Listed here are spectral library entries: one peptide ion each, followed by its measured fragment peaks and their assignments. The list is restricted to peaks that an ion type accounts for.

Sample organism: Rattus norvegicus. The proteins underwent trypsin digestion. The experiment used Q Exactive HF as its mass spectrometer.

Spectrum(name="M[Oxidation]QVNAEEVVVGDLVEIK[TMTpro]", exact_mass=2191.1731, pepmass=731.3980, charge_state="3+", peak_list=[(171.149,5,"internal VV-CO"),(199.144,6,"internal VV"),(201.123,8,"internal EV-CO"),(229.118,10,"internal EV"),(272.124,22,"internal VGD"),(276.102,9,"b2"),(286.140,7,"internal GDL"),(305.215,6,"intact tag"),(371.193,9,"internal VVGD"),(375.170,14,"b3"),(385.208,7,"internal VGDL"),(451.320,100,"y1"),(489.213,7,"b4"),(560.250,13,"b5"),(564.404,67,"y2"),(675.436,15,"y3-H2O"),(689.293,17,"b6"),(693.447,79,"y3"),(792.515,40,"y4"),(801.309,8,"b7-NH3"),(818.335,71,"b7"),(853.407,5,"b8-CH4SO"),(889.409,6,"a8"),(899.392,5,"b8-H2O"),(900.378,13,"b8-NH3"),(905.601,4,"y5"),(917.403,97,"b8"),(952.470,4,"b9-CH4SO"),(999.448,8,"b9-NH3"),(1016.472,65,"b9"),(1077.649,10,"y7"),(1115.541,15,"b10"),(1287.589,9,"b12")])
Conf.: high